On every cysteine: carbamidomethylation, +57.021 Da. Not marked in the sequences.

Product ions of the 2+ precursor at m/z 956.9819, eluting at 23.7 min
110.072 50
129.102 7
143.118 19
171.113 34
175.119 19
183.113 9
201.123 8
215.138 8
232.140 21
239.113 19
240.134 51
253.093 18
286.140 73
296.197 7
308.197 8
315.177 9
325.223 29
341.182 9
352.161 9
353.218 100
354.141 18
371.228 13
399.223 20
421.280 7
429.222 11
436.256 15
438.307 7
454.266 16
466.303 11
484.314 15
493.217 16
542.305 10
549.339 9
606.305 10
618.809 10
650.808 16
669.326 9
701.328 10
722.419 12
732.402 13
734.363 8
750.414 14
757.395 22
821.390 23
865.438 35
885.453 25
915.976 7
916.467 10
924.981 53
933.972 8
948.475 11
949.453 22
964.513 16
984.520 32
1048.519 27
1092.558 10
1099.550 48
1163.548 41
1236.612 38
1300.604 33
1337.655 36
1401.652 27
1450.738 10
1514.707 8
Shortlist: {"GLSILT[Formyl]HDVQSQLNM[Oxidation]GR": "toss-up, 55%", "GLS[Formyl]ILTHDVQSQLNM[Oxidation]GR": "long shot, 10%"}
Precursor neutral mass: 1911.949 Da
Interpreted peaks (top candidate):
  110.072 H immonium
  143.118 a2
  171.113 b2
  175.119 y1
  183.113 internal LS-18
  201.123 internal LS
  232.140 y2
  240.134 b3-18
  253.093 internal HD
  315.177 y3-64
  352.161 internal HDV
  353.218 b4-18
  371.228 b4
  429.222 y4-64
  466.303 b5-18
  484.314 b5
  493.217 y4
  542.305 y5-64
  606.305 y5
  618.809 y11-64^2
  650.808 y11^2
  722.419 a7
  732.402 b7-18
  734.363 y6
  750.414 b7
  757.395 y7-64
  821.390 y7
  865.438 b8
  885.453 y8-64
  924.981 parent-64^2
  948.475 parent-17^2
  949.453 y8
  964.513 b9
  984.520 y9-64
  1048.519 y9
  1092.558 b10
  1099.550 y10-64
  1163.548 y10
  1236.612 y11-64
  1300.604 y11

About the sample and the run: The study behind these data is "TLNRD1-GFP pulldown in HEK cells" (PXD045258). The specimen is from Homo sapiens. Recorded for this sample: strain: HEK293T; material: cell lysate; genotype: transient expression of GFP-TLNRD1; treatment: GFP-TLNRD1 bait; medium: DMEM with 10% fetal bovine serum; extract: GFP-Trap pulldown. Proteolytic enzyme: trypsin. Fragmentation by HCD; spectra measured on Orbitrap Fusion Lumos.